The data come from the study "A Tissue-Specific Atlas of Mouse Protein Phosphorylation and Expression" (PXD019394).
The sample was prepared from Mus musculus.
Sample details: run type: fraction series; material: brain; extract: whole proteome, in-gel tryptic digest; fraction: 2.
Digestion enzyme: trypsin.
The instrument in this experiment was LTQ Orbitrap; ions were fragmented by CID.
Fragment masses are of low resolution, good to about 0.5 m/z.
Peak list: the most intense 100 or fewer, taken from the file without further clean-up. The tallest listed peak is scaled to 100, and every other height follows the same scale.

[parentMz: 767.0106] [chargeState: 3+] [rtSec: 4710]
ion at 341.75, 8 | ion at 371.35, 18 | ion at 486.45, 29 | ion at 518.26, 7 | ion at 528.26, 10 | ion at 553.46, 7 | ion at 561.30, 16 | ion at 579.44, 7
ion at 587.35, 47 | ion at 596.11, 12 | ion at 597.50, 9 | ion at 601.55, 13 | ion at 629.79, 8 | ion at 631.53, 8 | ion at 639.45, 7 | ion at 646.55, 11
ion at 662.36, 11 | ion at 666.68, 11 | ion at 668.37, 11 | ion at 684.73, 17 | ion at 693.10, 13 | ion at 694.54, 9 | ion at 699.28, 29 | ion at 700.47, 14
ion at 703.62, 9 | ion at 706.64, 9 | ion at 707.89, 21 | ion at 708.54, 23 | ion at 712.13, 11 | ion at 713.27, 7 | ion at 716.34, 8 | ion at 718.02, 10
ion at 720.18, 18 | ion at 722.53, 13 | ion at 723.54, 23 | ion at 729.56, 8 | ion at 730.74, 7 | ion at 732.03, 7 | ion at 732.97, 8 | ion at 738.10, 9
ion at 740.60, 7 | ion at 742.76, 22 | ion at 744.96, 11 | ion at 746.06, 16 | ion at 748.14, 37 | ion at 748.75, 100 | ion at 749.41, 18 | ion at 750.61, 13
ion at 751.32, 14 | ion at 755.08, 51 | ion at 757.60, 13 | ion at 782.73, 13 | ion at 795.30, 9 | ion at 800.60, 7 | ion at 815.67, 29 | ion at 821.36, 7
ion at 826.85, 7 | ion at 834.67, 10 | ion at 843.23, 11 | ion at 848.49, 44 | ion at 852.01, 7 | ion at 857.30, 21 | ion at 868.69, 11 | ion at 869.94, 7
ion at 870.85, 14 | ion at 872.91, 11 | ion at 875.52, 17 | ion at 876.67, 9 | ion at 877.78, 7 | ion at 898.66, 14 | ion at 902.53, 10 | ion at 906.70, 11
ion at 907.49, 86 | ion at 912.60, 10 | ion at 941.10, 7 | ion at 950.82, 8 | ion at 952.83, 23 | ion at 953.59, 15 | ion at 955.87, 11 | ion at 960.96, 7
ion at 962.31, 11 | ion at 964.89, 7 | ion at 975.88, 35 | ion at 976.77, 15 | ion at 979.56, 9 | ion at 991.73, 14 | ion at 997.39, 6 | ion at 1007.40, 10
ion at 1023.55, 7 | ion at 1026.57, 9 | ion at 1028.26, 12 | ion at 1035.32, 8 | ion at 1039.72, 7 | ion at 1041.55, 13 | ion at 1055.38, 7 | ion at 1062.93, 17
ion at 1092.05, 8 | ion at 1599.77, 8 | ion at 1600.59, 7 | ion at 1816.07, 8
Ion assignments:
371.35  y3
486.45  y4
587.35  y5
815.67  y7
629.79  y11^2
694.54  y12^2
962.31  y16^2
579.44  b6
912.60  b8
1041.55  b9
1599.77  b14
800.60  b14^2
857.30  b15^2
907.49  b16^2
964.89  b17^2
852.01  y14-18^2
561.30  b6-18
1023.55  b9-18
898.66  b16-18^2
1062.93  b19^2 or y18-17^2
1600.59  b14 iso1
Possible peptides:
#1 ASAFN[Deamidated]SWFENAEEDLTDPVR [0.90]
Molecular formula: C101H143N25O37
Monoisotopic mass: 2298.0077 Da
Precursor error: +1.0 ppm
Share of listed intensity explained: 25%
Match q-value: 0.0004
Protein match: Spectrin alpha chain, non-erythrocytic 1 (Sptan1, P16546)
Residues: 2100-2119
Residues the ladder does not order: A1-F4, N5-S6, W7-F8, N10-E13, P18-R20